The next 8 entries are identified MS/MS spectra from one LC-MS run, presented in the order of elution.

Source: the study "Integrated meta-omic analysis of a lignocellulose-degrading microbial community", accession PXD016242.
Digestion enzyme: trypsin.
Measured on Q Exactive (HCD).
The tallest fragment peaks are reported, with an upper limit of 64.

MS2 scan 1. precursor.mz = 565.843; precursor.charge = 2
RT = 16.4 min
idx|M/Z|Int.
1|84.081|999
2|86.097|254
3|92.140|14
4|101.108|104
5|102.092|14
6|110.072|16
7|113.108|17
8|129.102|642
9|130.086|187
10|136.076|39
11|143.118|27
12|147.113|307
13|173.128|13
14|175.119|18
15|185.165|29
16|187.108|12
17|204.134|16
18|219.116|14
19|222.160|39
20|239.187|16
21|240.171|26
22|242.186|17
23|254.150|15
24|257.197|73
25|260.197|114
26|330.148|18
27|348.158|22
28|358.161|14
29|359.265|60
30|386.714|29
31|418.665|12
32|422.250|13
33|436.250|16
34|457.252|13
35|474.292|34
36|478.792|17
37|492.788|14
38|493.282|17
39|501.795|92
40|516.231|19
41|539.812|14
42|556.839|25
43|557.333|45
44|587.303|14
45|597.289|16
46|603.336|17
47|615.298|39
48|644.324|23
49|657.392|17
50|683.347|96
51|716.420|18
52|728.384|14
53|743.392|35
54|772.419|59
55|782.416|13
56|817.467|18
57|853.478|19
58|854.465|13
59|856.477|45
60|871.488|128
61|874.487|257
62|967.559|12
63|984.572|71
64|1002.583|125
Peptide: KKGTLEDVIK
Conf.: 0.99
Share of listed intensity explained: 85%
Cleavages seen: 9 of 9
Precursor neutral mass: 1129.671 Da
Assigned peaks: {"y1": 147.113, "y2": 260.197, "y3": 359.265, "y4": 474.292, "y5": 603.336, "y6": 716.420, "y7": 817.467, "y8": 874.487, "y9": 1002.583, "y9++": 501.795, "b2": 257.197, "b6": 657.392, "b7": 772.419, "b7++": 386.714, "b8": 871.488, "b8++": 436.250, "b9": 984.572, "b9++": 492.788, "y1-H2O": 129.102, "y1-NH3": 130.086, "y2-H2O": 242.186, "y8-H2O": 856.477, "y9-NH3++": 493.282, "b2-H2O": 239.187, "b2-NH3": 240.171, "b8-H2O": 853.478, "b8-NH3": 854.465, "a1": 101.108, "prec-H2O++": 556.839, "prec-NH3++": 557.333, "internal LED": 358.161, "immonium K-NH3": 84.081, "immonium L/I": 86.097}

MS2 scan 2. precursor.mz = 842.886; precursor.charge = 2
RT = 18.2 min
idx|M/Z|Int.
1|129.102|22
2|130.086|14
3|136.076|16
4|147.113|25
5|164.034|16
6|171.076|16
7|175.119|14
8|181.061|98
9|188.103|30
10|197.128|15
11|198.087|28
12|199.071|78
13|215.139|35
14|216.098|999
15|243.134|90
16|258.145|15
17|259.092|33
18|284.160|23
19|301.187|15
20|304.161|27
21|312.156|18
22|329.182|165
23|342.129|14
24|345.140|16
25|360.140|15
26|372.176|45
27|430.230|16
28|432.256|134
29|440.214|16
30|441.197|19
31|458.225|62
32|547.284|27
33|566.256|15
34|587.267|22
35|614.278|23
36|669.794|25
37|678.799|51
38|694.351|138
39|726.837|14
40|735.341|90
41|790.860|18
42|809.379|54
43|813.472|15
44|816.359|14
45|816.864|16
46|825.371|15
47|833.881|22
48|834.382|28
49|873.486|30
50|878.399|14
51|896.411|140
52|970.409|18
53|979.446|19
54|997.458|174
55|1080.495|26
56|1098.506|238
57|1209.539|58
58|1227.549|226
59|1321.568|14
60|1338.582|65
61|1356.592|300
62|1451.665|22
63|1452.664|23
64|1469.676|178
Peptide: SQIEETTSDFDREK
Conf.: 0.99
Share of listed intensity explained: 91%
Cleavages seen: 11 of 13
Precursor neutral mass: 1683.757 Da
Assigned peaks: {"y1": 147.113, "y3": 432.256, "y4": 547.284, "y5": 694.351, "y6": 809.379, "y7": 896.411, "y8": 997.458, "y9": 1098.506, "y10": 1227.549, "y10++": 614.278, "y11": 1356.592, "y11++": 678.799, "y12": 1469.676, "y12++": 735.341, "b2": 216.098, "b3": 329.182, "b4": 458.225, "b5": 587.267, "y1-H2O": 129.102, "y1-NH3": 130.086, "y2-H2O": 258.145, "y7-H2O": 878.399, "y8-H2O": 979.446, "y9-H2O": 1080.495, "y10-H2O": 1209.539, "y11-H2O": 1338.582, "y11-H2O++": 669.794, "y12-H2O": 1451.665, "y13-NH3++": 790.860, "b2-H2O": 198.087, "b2-NH3": 199.071, "b3-NH3": 312.156, "b4-H2O": 440.214, "b4-NH3": 441.197, "a2": 188.103, "a3": 301.187, "a4": 430.230, "prec-H2O++": 833.881, "internal IE-CO": 215.139, "internal IE": 243.134, "internal EE": 259.092, "internal EET-H2O": 342.129, "internal EET": 360.140, "internal IEE": 372.176, "prec-H2O++ M+1": 834.382, "y12-H2O M+1": 1452.664}

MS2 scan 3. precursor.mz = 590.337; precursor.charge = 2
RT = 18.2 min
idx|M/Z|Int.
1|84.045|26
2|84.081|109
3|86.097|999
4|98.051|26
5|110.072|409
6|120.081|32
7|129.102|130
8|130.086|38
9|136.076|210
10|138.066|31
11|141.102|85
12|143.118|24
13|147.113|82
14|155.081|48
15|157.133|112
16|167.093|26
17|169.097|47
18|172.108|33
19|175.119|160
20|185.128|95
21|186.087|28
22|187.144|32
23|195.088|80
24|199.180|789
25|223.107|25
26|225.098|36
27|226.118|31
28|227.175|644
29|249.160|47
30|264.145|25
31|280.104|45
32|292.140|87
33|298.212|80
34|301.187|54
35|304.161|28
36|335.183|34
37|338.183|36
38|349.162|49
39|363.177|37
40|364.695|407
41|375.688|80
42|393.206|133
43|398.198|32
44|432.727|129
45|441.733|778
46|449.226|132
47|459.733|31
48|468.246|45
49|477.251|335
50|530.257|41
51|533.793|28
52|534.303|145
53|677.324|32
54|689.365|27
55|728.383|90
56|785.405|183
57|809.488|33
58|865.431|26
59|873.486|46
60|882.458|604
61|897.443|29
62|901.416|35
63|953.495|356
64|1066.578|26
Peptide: IIAPGHGPVYR
Conf.: 0.99
Share of listed intensity explained: 82%
Cleavages seen: 8 of 10
Precursor neutral mass: 1178.659 Da
Assigned peaks: {"y1": 175.119, "y2": 338.183, "y4": 534.303, "y6": 728.383, "y6++": 364.695, "y7": 785.405, "y7++": 393.206, "y8": 882.458, "y8++": 441.733, "y9": 953.495, "y9++": 477.251, "y10": 1066.578, "y10++": 533.793, "b2": 227.175, "b3": 298.212, "y8-NH3": 865.431, "a2": 199.180, "internal AP-CO": 141.102, "internal PG": 155.081, "internal IA-CO": 157.133, "internal GH-CO": 167.093, "internal AP": 169.097, "internal IA": 185.128, "internal GH": 195.088, "internal APG": 226.118, "internal PGH": 292.140, "internal PGHG": 349.162, "internal APGH": 363.177, "immonium L/I": 86.097, "immonium H": 110.072, "immonium Y": 136.076}

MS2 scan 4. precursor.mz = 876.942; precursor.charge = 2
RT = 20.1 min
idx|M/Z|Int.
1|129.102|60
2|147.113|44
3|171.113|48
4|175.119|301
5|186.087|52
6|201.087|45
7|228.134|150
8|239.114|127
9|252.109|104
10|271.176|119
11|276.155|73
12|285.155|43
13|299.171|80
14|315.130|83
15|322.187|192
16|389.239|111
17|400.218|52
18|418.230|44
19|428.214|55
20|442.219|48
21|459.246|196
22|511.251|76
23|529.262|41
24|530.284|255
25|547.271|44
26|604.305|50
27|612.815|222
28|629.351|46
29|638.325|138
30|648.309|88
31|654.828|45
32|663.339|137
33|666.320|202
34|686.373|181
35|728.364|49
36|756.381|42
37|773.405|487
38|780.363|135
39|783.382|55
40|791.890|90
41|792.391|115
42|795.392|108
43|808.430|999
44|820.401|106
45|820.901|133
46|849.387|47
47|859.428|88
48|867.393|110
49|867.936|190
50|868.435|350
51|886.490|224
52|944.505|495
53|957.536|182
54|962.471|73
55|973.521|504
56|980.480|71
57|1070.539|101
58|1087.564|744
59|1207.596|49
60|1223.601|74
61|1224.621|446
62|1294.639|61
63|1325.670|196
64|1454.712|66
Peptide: LGGAETHNSISGVAHFR
Conf.: 0.99
Share of listed intensity explained: 76%
Cleavages seen: 16 of 16
Precursor neutral mass: 1751.869 Da
Assigned peaks: {"y1": 175.119, "y2": 322.187, "y3": 459.246, "y4": 530.284, "y5": 629.351, "y6": 686.373, "y7": 773.405, "y8": 886.490, "y9": 973.521, "y10": 1087.564, "y11": 1224.621, "y11++": 612.815, "y12": 1325.670, "y12++": 663.339, "y13": 1454.712, "y15++": 791.890, "y16++": 820.401, "b2": 171.113, "b3": 228.134, "b4": 299.171, "b5": 428.214, "b6": 529.262, "b7": 666.320, "b8": 780.363, "b9": 867.393, "b10": 980.480, "b13": 1223.601, "b14": 1294.639, "y3-NH3": 442.219, "y7-NH3": 756.381, "y10-NH3": 1070.539, "y11-NH3": 1207.596, "y11-NH3++": 604.305, "y12-NH3++": 654.828, "y15-NH3++": 783.382, "b6-H2O": 511.251, "b7-H2O": 648.309, "b9-H2O": 849.387, "b10-H2O": 962.471, "a4": 271.176, "a5": 400.218, "a7": 638.325, "prec-H2O++": 867.936, "prec-NH3++": 868.435, "internal GGA": 186.087, "internal AE": 201.087, "internal TH": 239.114, "internal HN": 252.109, "internal GGAE": 315.130, "y15++ M+1": 792.391, "y16++ M+1": 820.901}

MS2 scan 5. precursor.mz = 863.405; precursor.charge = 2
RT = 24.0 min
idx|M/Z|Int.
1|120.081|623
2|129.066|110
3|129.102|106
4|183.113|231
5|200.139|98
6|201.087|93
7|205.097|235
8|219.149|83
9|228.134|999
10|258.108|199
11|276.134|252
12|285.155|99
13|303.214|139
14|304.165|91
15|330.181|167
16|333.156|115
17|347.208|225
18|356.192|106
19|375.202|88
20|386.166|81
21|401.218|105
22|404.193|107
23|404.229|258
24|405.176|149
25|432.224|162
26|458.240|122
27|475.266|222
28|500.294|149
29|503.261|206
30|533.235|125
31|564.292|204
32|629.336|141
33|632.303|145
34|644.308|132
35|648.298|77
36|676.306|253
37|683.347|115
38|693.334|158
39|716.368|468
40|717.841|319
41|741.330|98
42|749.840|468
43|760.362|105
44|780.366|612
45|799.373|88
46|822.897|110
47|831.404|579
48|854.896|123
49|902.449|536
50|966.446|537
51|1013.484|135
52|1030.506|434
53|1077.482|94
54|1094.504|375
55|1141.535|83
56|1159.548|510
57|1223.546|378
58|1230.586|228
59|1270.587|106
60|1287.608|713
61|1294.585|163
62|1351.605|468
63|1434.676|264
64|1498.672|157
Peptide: AGVFGAEQWSENM(ox)RK
Conf.: 0.99
Share of listed intensity explained: 88%
Cleavages seen: 11 of 14
Precursor neutral mass: 1724.795 Da
Assigned peaks: {"y2": 303.214, "y4": 564.292, "y5": 693.334, "y6": 780.366, "y7": 966.446, "y8": 1094.504, "y9": 1223.546, "y10": 1294.585, "y11": 1351.605, "y11++": 676.306, "y12": 1498.672, "y12++": 749.840, "y13++": 799.373, "b2": 129.066, "b3": 228.134, "b4": 375.202, "b5": 432.224, "b6": 503.261, "b7": 632.303, "b8": 760.362, "y1-H2O": 129.102, "y4-CH4SO": 500.294, "y5-CH4SO": 629.336, "y6-CH4SO": 716.368, "y7-CH4SO": 902.449, "y8-CH4SO": 1030.506, "y8-NH3": 1077.482, "y9-CH4SO": 1159.548, "y10-CH4SO": 1230.586, "y11-CH4SO": 1287.608, "y11-CH4SO++": 644.308, "y12-CH4SO": 1434.676, "y12-CH4SO++": 717.841, "y12-NH3++": 741.330, "a3": 200.139, "a4": 347.208, "a5": 404.229, "a6": 475.266, "prec-CH4SO++": 831.404, "prec-NH3++": 854.896, "internal AE": 201.087, "internal FG": 205.097, "internal EQ": 258.108, "internal FGA": 276.134, "internal GVF": 304.165, "internal GAEQ": 386.166, "internal FGAE": 405.176, "immonium F": 120.081}

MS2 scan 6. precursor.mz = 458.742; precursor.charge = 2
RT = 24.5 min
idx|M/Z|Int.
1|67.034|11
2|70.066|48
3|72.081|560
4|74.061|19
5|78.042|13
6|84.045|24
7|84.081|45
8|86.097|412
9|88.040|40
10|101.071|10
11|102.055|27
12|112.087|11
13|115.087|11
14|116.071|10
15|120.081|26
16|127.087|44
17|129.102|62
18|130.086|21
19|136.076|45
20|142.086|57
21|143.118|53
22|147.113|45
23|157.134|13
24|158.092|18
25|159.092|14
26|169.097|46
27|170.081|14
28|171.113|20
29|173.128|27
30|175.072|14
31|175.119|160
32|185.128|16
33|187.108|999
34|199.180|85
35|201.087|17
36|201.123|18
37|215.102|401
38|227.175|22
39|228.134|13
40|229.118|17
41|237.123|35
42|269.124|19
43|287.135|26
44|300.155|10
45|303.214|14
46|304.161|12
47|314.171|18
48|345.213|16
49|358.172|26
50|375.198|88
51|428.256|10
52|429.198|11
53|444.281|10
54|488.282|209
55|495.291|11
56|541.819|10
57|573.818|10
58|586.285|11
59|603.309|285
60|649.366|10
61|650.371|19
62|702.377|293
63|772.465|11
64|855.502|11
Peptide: DVVDIAER
Conf.: 0.99
Share of listed intensity explained: 79%
Cleavages seen: 6 of 7
Precursor neutral mass: 915.469 Da
Assigned peaks: {"y1": 175.119, "y2": 304.161, "y3": 375.198, "y4": 488.282, "y5": 603.309, "y6": 702.377, "b2": 215.102, "b3": 314.171, "b4": 429.198, "y1-NH3": 158.092, "y2-NH3": 287.135, "y3-NH3": 358.172, "y5-NH3": 586.285, "a1": 88.040, "a2": 187.108, "internal IA-CO": 157.134, "internal IA": 185.128, "internal AE": 201.087, "internal DI-CO": 201.123, "internal DI": 229.118, "internal DIA": 300.155, "immonium V": 72.081, "immonium E-H2O": 84.045, "immonium L/I": 86.097, "immonium E": 102.055, "immonium R-NH3": 112.087}

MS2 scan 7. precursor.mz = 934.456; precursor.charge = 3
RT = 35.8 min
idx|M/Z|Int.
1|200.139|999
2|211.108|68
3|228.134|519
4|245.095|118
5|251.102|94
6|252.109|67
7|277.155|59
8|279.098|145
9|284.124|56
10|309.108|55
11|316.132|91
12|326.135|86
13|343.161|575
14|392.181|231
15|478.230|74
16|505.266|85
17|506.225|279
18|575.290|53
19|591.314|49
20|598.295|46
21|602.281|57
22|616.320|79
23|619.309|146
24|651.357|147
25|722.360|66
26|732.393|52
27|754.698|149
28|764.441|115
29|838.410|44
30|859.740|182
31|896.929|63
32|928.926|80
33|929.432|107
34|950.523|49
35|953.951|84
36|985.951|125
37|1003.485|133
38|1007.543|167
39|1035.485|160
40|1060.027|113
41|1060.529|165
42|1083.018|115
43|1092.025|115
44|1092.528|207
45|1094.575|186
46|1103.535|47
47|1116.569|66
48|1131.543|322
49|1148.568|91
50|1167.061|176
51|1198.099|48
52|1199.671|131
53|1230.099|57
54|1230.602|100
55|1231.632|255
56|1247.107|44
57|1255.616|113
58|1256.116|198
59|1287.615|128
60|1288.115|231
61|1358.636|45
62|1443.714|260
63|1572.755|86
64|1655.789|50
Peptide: NIDYLIVNHM(ox)EPDHSGWISNFRK
Conf.: 0.99
Share of listed intensity explained: 83%
Cleavages seen: 15 of 22
Precursor neutral mass: 2800.346 Da
Assigned peaks: {"y5": 651.357, "y6": 764.441, "y7": 950.523, "y8": 1007.543, "y9": 1094.575, "y10": 1231.632, "y10++": 616.320, "y12": 1443.714, "y12++": 722.360, "y13": 1572.755, "y15++": 928.926, "y16++": 985.951, "y17++": 1035.485, "y18++": 1092.025, "y19++": 1148.568, "y20++": 1230.099, "y21++": 1287.615, "b2": 228.134, "b3": 343.161, "b4": 506.225, "b5": 619.309, "b6": 732.393, "b11": 1358.636, "y14-CH4SO": 1655.789, "y15-CH4SO++": 896.929, "y16-CH4SO++": 953.951, "y17-CH4SO++": 1003.485, "y18-CH4SO++": 1060.027, "y18-H2O++": 1083.018, "y19-CH4SO++": 1116.569, "y20-CH4SO++": 1198.099, "y21-CH4SO++": 1255.616, "b2-NH3": 211.108, "b3-NH3": 326.135, "b5-NH3": 602.281, "a2": 200.139, "a4": 478.230, "a5": 591.314, "internal DY-CO": 251.102, "internal NH": 252.109, "internal YL": 277.155, "internal DY": 279.098, "internal IDY": 392.181, "internal IDYL": 505.266, "y15++ M+1": 929.432, "y18-CH4SO++ M+1": 1060.529, "y18++ M+1": 1092.528, "y20++ M+1": 1230.602, "y21-CH4SO++ M+1": 1256.116, "y21++ M+1": 1288.115}

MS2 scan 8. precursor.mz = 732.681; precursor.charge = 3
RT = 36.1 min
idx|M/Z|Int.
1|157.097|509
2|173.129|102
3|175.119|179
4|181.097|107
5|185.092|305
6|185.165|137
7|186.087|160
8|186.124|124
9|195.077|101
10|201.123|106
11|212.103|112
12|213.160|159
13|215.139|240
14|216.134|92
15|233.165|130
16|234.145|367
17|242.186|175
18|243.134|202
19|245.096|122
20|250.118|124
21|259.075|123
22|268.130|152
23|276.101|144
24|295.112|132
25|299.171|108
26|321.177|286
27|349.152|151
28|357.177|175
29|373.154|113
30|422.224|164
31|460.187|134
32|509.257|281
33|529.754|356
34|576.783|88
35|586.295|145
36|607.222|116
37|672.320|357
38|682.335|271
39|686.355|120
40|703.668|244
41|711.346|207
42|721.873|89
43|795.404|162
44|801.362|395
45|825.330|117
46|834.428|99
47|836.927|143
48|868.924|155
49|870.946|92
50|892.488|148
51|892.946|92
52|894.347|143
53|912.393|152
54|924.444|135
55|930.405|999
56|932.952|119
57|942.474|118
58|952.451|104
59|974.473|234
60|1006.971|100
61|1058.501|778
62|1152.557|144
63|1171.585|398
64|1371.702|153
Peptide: SPM(ox)QM(ox)FASIIKEEYSTSSK
Conf.: 0.99
Share of listed intensity explained: 69%
Cleavages seen: 16 of 18
Precursor neutral mass: 2195.021 Da
Assigned peaks: {"y2": 234.145, "y3": 321.177, "y4": 422.224, "y5": 509.257, "y6": 672.320, "y7": 801.362, "y8": 930.405, "y9": 1058.501, "y9++": 529.754, "y10": 1171.585, "y10++": 586.295, "y12": 1371.702, "y12++": 686.355, "y13++": 721.873, "y14++": 795.404, "y15++": 868.924, "y16++": 932.952, "y18+++": 703.668, "b2": 185.092, "b4": 460.187, "b5": 607.222, "b7": 825.330, "y2-H2O": 216.134, "y8-H2O": 912.393, "y15-CH4SO++": 836.927, "y16-NH3++": 924.444, "b3-CH4SO": 268.130, "b8-H2O": 894.347, "a2": 157.097, "prec-CH4SO+++": 711.346, "internal SI-CO": 173.129, "internal SI": 201.123, "internal IK": 242.186, "internal PM(ox)": 245.096, "internal M(ox)Q": 276.101, "internal M(ox)F": 295.112, "internal PM(ox)Q": 373.154}